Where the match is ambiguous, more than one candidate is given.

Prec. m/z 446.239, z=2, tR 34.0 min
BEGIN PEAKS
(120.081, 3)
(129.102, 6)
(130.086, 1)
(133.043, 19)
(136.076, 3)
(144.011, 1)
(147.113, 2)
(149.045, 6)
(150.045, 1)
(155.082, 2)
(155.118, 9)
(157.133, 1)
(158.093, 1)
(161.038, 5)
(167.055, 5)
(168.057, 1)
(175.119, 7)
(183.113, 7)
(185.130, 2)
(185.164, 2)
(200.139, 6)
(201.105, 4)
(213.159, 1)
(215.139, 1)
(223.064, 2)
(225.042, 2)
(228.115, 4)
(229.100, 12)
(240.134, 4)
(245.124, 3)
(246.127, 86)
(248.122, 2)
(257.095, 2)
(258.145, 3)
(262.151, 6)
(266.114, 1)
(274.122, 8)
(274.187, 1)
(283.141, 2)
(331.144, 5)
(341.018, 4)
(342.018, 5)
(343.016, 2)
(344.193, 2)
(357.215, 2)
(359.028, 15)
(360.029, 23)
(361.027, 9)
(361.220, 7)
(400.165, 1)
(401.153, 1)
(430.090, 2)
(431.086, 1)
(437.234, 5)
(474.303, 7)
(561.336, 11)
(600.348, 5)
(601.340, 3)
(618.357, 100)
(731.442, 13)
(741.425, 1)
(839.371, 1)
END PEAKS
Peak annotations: 618.357 (y(6)), 246.127 (a(2)), 133.043 (a(1)), 731.442 (y(7)), 561.336 (y(5)), 274.122 (b(2)), 361.220 (y(3)), 175.119 (y(1)), 474.303 (y(4)), 262.151 (y(2)), 600.348 (y(6)-H2O), 331.144 (b(3)), 437.234 (precursor-H2O++), 240.134 (internal-LGS-H2O), 258.145 (internal-LGS), 245.124 (y(2)-NH3), 344.193 (y(3)-NH3), 357.215 (y(7)-H2O++), 185.164 (internal-LV-CO), 158.093 (y(1)-NH3), 400.165 (b(4)-H2O), 213.159 (internal-LV)
Peptide call: C(+57.02)LGSLVSR - firm, 99%
Molecular formula: C36H66N12O12S; Theoretical neutral mass: 890.4644 Da; Matched intensity: 65%; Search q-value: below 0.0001; Residues whose order the peaks leave open: none

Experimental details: Biological source: Dicentrarchus labrax. Sample details: material: blood serum. Digestion was done with trypsin. Instrument used: Orbitrap Exploris 480.